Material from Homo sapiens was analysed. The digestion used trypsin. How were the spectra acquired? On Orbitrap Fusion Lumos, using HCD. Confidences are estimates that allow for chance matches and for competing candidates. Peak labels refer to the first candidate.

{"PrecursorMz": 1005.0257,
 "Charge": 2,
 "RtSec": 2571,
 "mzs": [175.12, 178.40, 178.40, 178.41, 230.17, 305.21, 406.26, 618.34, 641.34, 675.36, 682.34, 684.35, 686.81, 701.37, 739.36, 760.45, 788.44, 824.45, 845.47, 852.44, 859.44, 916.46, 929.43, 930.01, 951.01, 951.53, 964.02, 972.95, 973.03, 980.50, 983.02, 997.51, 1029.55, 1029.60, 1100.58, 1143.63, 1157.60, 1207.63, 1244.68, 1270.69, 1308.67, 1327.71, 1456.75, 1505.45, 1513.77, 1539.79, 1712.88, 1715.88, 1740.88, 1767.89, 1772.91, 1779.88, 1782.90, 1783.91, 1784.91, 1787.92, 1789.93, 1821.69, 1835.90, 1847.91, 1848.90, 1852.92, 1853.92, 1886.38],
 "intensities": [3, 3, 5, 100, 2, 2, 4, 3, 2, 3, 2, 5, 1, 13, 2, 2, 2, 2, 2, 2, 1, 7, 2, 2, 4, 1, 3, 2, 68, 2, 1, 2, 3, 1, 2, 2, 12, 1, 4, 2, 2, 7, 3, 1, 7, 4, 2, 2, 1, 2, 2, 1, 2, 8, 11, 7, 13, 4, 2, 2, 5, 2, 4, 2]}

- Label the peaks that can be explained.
  - p-CH4SO(2+), 973.03
- y6, 701.37
- y12, 1157.60
- y14, 1327.71
- y9, 916.46
- y6-NH3, 684.35
- y16-CH4SO, 1539.79
- b11-CH4SO, 1244.68
- b1, 406.26
- y15, 1456.75
- b4-CH4SO, 675.36
- b3-CH4SO, 618.34
- y10, 1029.55
- y1, 175.12
- y11, 1100.58
- b5-CH4SO, 788.44
- b11, 1308.67
- b7, 980.50
- a5, 824.45
- b5, 852.44
- y13, 1270.69
- b6-CH4SO, 845.47
- b4, 739.36
- intact tag, 305.21
- b10-CH4SO, 1143.63
- b3, 682.34
- b10, 1207.63
- y8, 859.44

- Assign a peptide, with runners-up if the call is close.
  #1 [TMTpro]-TM[Oxidation]EGIGAIGGTPPAFNR (confidence 99%)

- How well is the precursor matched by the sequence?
  The computed m/z is 1005.0259; the error is therefore -0.2 ppm.

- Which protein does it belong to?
  Non-POU domain-containing octamer-binding protein (NONO, Q15233), residues 440 to 456.